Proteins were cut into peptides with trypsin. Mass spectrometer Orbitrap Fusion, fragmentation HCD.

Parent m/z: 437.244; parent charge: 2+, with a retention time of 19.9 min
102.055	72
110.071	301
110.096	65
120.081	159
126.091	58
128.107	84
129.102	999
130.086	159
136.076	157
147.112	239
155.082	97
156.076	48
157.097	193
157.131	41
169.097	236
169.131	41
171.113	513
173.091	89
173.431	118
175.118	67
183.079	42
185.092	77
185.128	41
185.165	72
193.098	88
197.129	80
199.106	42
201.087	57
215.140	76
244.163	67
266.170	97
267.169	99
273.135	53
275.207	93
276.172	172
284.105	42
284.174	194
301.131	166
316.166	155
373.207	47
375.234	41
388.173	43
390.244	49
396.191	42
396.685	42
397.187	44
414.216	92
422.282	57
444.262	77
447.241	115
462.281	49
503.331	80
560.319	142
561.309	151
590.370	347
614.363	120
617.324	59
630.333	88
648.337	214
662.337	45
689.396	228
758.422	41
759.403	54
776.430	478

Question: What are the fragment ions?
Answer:
147.112	y1
284.174	y2
447.241	y3
560.319	y4
201.087	b2
129.102	y1-H2O
130.086	y1-NH3
183.079	b2-H2O
102.055	a1
173.091	a2
110.071	immonium H
136.076	immonium Y

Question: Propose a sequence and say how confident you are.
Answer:
- EAILYHK (confident)

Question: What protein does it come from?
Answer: Polyribonucleotide nucleotidyltransferase (pnp, Q8RIA1), residues 320 to 326.

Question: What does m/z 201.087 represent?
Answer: m/z 201.087, ion b2, the first 2 residues (EA), charge 1+.

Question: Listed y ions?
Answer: y1, y2, y3 and y4.

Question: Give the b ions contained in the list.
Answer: b2.